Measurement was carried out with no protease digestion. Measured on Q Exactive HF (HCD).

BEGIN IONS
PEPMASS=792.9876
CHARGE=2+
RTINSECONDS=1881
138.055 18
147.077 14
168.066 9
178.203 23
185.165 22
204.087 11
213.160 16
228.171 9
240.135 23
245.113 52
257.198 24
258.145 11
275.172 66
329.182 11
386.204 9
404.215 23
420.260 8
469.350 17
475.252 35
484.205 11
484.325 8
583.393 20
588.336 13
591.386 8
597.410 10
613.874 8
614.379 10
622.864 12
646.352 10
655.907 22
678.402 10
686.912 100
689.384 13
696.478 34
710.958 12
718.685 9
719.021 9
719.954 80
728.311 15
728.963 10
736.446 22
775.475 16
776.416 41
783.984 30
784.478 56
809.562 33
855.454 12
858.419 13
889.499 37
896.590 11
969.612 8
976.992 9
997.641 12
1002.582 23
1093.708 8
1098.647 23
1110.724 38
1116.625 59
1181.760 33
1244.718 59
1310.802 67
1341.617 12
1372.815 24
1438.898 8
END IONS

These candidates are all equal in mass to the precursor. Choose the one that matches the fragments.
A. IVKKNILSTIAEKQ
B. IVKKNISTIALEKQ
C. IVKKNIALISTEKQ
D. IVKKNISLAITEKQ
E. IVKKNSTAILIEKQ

A

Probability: 99%
Ion assignments: y1 = 147.077; a2 = 185.165; b2 = 213.160; internal-VK = 228.171; internal-KK = 257.198; y2-NH3 = 258.145; y2 = 275.172; internal-AEK = 329.182; y3-H2O = 386.204; y3 = 404.215; b4 = 469.350; y4 = 475.252; internal-KKNI = 484.325; b5 = 583.393; y5 = 588.336; b11++ = 591.386; y11++ = 622.864; b12++ = 655.907; y12-NH3++ = 678.402; y12++ = 686.912; y6 = 689.384; b6 = 696.478; b13++ = 719.954; y13++ = 736.446; y7 = 776.416; prec-H2O++ = 783.984; prec-NH3++ = 784.478; b7 = 809.562; y8 = 889.499; b8 = 896.590; b9 = 997.641; y9 = 1002.582; b10-NH3 = 1093.708; b10 = 1110.724; y10 = 1116.625; b11 = 1181.760; y11 = 1244.718; b12 = 1310.802; y12 = 1372.815; b13 = 1438.898